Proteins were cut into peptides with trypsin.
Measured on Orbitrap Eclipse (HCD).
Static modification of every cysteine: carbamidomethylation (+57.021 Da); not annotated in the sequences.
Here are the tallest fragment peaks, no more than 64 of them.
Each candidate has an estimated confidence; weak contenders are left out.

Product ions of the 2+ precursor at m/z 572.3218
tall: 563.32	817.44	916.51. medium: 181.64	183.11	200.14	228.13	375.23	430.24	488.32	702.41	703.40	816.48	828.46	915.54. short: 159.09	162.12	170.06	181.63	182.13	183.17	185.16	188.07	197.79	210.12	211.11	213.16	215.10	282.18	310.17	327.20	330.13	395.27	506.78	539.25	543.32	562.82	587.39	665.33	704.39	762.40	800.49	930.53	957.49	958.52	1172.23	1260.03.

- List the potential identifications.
  1) QVVDDVLSRL - secure, 99%

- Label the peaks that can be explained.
  185.16 int VL-CO; 200.14 a2; 210.12 b2-H2O; 211.11 b2-NH3; 213.16 int VL; 215.10 int VD; 228.13 b2; 310.17 b3-NH3; 327.20 b3; 330.13 int VDD; 375.23 y3; 488.32 y4; 506.78 b9++; 539.25 b5-H2O; 563.32 precursor-H2O++; 587.39 y5; 702.41 y6; 817.44 y7; 916.51 y8

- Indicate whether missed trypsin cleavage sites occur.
  1, located after R9.

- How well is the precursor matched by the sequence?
  From the calculated m/z, 572.3220, an error of -0.4 ppm follows.

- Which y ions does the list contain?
  y3, y4, y5, y6, y7 and y8.

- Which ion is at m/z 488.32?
  m/z 488.32 is due to y4, that is, the last 4 residues (LSRL), charge 1+.